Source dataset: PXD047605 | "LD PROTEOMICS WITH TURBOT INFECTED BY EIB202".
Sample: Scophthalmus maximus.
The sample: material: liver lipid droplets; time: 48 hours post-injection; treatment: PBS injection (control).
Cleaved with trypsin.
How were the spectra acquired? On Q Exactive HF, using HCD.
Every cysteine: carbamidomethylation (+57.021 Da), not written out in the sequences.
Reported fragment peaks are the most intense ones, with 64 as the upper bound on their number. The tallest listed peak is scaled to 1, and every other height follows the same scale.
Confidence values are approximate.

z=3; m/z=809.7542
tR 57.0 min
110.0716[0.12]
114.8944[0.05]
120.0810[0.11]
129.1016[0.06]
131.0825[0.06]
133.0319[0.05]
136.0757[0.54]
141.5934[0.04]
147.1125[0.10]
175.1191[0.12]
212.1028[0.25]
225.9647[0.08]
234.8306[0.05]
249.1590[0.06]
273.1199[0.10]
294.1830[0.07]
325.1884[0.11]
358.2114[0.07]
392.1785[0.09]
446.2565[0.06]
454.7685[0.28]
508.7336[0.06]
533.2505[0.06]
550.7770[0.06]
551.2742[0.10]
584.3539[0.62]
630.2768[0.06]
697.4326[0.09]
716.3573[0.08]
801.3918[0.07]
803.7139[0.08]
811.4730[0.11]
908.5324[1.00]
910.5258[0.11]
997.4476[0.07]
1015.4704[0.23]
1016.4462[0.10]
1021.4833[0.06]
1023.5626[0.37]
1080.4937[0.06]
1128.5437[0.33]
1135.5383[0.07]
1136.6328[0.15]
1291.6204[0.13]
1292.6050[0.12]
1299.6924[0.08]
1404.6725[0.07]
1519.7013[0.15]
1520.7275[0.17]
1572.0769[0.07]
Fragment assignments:
y1	175.1191
y5	584.3539
y6	697.4326
y7	811.4730
y8	908.5324
y8²⁺	454.7685
y9	1023.5626
y10	1136.6328
y11	1299.6924
b3	273.1199
b10	1015.4704
b11	1128.5437
b12	1291.6204
b13	1404.6725
b14	1519.7013
y8-NH3²⁺	446.2565
b10-H2O	997.4476
a2	131.0825
internal PN	212.1028
internal PNL	325.1884
internal YLD	392.1785
Imm-H	110.0716
Imm-F	120.0810
Imm-Y	136.0757
Interpretation: SANLGFSHSNIYLDPNLPNVVR, probability 90%
Modified residues: none; Explained intensity: 73%; Bonds covered: 10 of 21; Termini: one end was not made by the enzyme; Order taken from the database: S1-N3, L4-N10, P18-V21